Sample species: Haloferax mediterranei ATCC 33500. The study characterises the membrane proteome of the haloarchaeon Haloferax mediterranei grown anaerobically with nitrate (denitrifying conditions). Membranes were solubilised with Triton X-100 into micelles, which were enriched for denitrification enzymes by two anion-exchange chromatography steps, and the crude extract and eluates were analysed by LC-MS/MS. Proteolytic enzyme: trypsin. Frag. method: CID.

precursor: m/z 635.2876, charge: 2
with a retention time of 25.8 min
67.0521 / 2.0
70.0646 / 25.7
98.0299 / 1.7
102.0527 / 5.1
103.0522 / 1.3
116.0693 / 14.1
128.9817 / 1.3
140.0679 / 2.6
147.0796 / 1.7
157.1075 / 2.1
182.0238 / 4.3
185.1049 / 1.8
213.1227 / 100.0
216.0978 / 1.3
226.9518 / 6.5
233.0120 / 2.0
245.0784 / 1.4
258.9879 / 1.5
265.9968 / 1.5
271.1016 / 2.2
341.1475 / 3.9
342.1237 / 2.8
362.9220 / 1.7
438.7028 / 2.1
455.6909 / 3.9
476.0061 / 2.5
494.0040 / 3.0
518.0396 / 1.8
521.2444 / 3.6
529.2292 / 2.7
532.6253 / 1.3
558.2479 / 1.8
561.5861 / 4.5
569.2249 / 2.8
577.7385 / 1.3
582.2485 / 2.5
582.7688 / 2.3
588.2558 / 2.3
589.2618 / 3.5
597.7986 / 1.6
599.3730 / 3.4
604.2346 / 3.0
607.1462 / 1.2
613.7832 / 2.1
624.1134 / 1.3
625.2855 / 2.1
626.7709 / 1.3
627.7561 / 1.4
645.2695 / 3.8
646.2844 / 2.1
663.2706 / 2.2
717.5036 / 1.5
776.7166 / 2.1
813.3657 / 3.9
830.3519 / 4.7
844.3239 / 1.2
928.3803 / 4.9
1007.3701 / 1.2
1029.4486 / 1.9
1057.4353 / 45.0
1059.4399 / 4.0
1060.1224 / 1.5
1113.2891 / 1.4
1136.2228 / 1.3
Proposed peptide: RGDVC(cam)GPADEPP [85%]
Mods: carbamidomethylation on C5; Calculated mass: 1268.5456 Da; Mass error: +11.9 ppm; Share of listed intensity explained: 66%; Cleavages seen: 6 of 11; Termini: one end was not made by the enzyme
Peak labels: 213.1227: y2; 1057.4353: b10; 70.0646: imm P; 116.0693: y1; 928.3803: b9; 813.3657: b8; 341.1475: internal GPAD; 455.6909: b9-H2O++; 645.2695: b6; 569.2249: b11-NH3++; 529.2292: b10++; 588.2558: b5; 625.2855: y6; 245.0784: internal DE; 577.7385: b11++; 626.7709: p-NH3++